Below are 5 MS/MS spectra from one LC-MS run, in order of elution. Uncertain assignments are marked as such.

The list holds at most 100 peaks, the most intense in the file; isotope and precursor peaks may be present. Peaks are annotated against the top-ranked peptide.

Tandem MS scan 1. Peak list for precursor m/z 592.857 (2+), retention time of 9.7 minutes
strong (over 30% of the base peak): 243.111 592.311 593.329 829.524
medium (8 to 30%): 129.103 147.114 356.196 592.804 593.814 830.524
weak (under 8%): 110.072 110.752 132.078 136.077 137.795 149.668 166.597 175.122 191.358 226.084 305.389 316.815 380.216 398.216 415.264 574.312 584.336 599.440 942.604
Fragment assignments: 147.11 is y1 +K, 829.52 is y8, 415.26 is y8^2, 942.60 is y9 +I, 243.11 is b2 +NQ, 356.20 is b3 +I, 129.10 is y1-H2O, 226.08 is b2-NH3, 830.52 is y8 13C
ID: NQIPAKVTSVK
Probability: 90%

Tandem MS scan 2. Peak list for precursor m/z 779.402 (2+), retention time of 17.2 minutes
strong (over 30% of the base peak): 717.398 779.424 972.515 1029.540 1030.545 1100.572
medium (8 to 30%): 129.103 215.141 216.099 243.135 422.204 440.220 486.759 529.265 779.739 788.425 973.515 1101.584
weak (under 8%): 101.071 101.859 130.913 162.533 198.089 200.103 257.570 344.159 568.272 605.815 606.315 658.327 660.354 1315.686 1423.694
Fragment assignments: 717.40 is y7, 788.43 is y8 +A, 972.52 is y10 +PS, 486.76 is y10^2, 1029.54 is y11 +G, 1100.57 is y12 +A, 1315.69 is y14 +SQ, 658.33 is y14^2, 243.14 is b2 +EL, 529.27 is b5 +SQA, 605.82 is y13-H2O^2, 606.32 is y13-NH3^2, 440.22 is b4-H2O, 568.27 is b6-H2O, 215.14 is a2, 198.09 is internal-SQ-H2O, 200.10 is internal-QA, 216.10 is internal-SQ, 344.16 is internal-SQAG, 101.07 is imm Q, 973.52 is y10 13C, 1030.55 is y11 13C, 1101.58 is y12 13C
ID: ELSQAGPSAGAETLAR
Probability: 90%

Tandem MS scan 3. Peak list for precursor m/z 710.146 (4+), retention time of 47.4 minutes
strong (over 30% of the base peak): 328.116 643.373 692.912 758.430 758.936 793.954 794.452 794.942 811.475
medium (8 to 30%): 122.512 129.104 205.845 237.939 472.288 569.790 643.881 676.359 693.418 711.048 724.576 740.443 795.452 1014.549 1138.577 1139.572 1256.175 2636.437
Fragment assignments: 472.29 is y4, 643.37 is y11^2, 692.91 is y12^2 +V, 758.43 is y13^2 +M, 793.95 is y14^2 +A, 676.36 is y18^3, 740.44 is b6, 811.48 is b7 +A, 1138.58 is b10 +PDD, 569.79 is b10^2, 328.12 is internal-PDD, 643.88 is y11^2 13C, 693.42 is y12^2 13C, 758.94 is y13^2 13C, 794.45 is y14^2 13C, 1139.57 is b10 13C
ID: LIREEVAPDDIAMVISRWTGIPVTR
Probability: 90%

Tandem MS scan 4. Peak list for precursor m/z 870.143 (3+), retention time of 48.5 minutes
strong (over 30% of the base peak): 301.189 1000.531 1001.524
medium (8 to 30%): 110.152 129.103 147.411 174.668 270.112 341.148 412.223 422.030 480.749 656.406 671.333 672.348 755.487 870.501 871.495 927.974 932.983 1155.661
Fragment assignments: 301.19 is y3 +PKG, 656.41 is y6 +ILE, 1155.66 is y11, 1000.53 is b9, 412.22 is y4-H2O, 341.15 is internal-PGDA
ID: NGEFLRSPVPGDALESLAVILEPKG
Probability: 60%

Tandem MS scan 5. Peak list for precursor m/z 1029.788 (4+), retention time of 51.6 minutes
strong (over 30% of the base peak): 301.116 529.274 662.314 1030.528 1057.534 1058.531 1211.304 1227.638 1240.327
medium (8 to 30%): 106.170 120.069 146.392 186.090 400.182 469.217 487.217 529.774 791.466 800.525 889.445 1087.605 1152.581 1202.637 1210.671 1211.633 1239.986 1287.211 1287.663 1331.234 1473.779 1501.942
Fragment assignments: 662.31 is y6, 889.45 is y8 +QV, 1057.53 is y10 +PA, 529.27 is y10^2, 1227.64 is y12 +GL, 1473.78 is y14 +FV, 186.09 is b2 +AN, 301.12 is b3 +D, 400.18 is b4 +V, 487.22 is b5 +S, 529.77 is y10^2 13C, 1058.53 is y10 13C
ID: ANDVSPGEFEADFRQQLLLEKLAAFVGLPAQVAESEAR
Probability: 60%

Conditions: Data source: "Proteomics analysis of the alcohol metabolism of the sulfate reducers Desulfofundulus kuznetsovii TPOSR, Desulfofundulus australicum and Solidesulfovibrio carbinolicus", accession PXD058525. Sample details: material: cells; genotype: wild type; treatment: electron donor: ethanol; dose: 20 mM; medium: sulfate basal medium with cobalt and vitamin B12; time: mid-exponential phase. For digestion, trypsin was used. Measured on Orbitrap Exploris 480 (HCD).